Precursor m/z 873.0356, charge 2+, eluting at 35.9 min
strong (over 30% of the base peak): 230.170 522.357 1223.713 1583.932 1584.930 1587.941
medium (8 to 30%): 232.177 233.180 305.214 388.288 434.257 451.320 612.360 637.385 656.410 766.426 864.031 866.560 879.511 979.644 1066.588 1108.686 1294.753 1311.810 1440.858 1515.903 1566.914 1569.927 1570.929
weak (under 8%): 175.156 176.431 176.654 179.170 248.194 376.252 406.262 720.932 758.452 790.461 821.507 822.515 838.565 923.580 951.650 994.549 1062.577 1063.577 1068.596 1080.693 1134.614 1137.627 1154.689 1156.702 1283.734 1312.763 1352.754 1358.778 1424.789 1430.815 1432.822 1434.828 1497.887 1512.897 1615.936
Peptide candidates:
* [TMTpro]-EK[TMTpro]IEDAK[TMTpro] (99%)
Monoisotopic mass: 1744.0552 Da | Explained intensity: 45% | Cleavages seen: 6 of 6 | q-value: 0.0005 | Organism: Homo sapiens | Order taken from the database: none
Interpreted peaks: 451.320 -> y1+, 522.357 -> y2+, 637.385 -> y3+, 766.426 -> y4+, 879.511 -> y5+, 1311.810 -> y6+, 656.410 -> y6++, 434.257 -> b1+, 866.560 -> b2+, 979.644 -> b3+, 1108.686 -> b4+, 1223.713 -> b5+, 612.360 -> b5++, 1294.753 -> b6+, 406.262 -> a1+, 838.565 -> a2+, 951.650 -> a3+, 1080.693 -> a4+, 864.031 -> precursor-H2O++, 790.461 -> internal K[TMTpro]IED, 305.214 -> intact tag

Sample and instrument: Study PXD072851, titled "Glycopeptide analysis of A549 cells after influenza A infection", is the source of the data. Conditions of this sample: organism: Homo sapiens; influenza A virus; strain: A549; material: cells; fraction: F14. Protease used: trypsin. Frag. method: HCD.